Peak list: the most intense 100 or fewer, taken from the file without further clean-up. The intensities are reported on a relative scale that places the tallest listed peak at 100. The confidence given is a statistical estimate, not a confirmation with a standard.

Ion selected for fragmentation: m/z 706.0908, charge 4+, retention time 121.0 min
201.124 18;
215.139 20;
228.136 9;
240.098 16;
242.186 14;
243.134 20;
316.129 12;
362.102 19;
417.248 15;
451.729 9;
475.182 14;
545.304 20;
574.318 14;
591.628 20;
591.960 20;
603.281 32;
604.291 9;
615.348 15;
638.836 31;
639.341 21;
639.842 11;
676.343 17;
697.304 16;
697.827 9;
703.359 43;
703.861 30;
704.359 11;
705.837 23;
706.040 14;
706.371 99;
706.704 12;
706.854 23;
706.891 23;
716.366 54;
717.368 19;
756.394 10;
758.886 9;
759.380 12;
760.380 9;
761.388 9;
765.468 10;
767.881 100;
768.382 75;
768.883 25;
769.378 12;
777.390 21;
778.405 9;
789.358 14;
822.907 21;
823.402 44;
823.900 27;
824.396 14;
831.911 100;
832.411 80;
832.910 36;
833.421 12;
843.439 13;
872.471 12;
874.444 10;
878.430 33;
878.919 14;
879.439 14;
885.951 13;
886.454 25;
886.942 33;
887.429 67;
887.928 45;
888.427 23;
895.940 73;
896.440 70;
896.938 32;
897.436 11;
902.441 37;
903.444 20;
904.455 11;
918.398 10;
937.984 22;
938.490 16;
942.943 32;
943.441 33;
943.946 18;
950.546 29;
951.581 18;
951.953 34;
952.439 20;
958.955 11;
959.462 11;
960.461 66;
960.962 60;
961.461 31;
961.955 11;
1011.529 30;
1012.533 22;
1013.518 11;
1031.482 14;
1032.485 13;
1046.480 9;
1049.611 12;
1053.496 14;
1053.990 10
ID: IKDMDLWEQQEEERITTMQLER
Match confidence: 99%
Modifications: none
Molecular formula: C119H193N33O42S2
Calculated mass: 2820.3422 Da
Bonds covered: 15 of 21
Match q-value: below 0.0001
From protein: Eukaryotic translation initiation factor 3 subunit A (EIF3A, Q14152)
Residues: 719-740
Taxon: Homo sapiens
Assigned peaks:
215.139 internal IT
242.186 b2
243.134 internal LE
316.129 internal WE
362.102 internal DMD
417.248 y3
451.729 b7(2+)
545.304 y4
574.318 y9(2+)
603.281 b5
638.836 y10(2+)
639.341 y10(2+) isotope
639.842 y10(2+) 2nd isotope
676.343 y5
703.359 y11(2+)
703.861 y11(2+) isotope
704.359 y11(2+) 2nd isotope
716.366 b6
717.368 b6 isotope
758.886 y12-18(2+)
759.380 y6-18
760.380 y6-18 isotope
761.388 y6-18 2nd isotope
767.881 y12(2+)
768.382 y12(2+) isotope
768.883 y12(2+) 2nd isotope
769.378 y12(2+) 3rd isotope
777.390 y6
822.907 y13-18(2+)
823.402 y13-17(2+)
823.900 y13-17(2+) isotope
824.396 y13-17(2+) 2nd isotope
831.911 y13(2+)
832.411 y13(2+) isotope
832.910 y13(2+) 2nd isotope
874.444 a7
878.430 y7
879.439 y7 isotope
886.942 y14-18(2+)
887.429 y14-17(2+)
887.928 y14-17(2+) isotope
888.427 y14-17(2+) 2nd isotope
895.940 y14(2+)
896.440 y14(2+) isotope
896.938 y14(2+) 2nd isotope
897.436 y14(2+) 3rd isotope
902.441 b7
903.444 b7 isotope
904.455 b7 2nd isotope
951.953 y15-17(2+)
960.461 y15(2+)
960.962 y15(2+) isotope
961.461 y15(2+) 2nd isotope
961.955 y15(2+) 3rd isotope
1031.482 b8
1032.485 b8 isotope
1053.496 y16(2+)
1053.990 y16(2+) isotope

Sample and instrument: The study covers Homo sapiens and Mus musculus. Proteins were cut into peptides with trypsin. MS instrument: Q Exactive.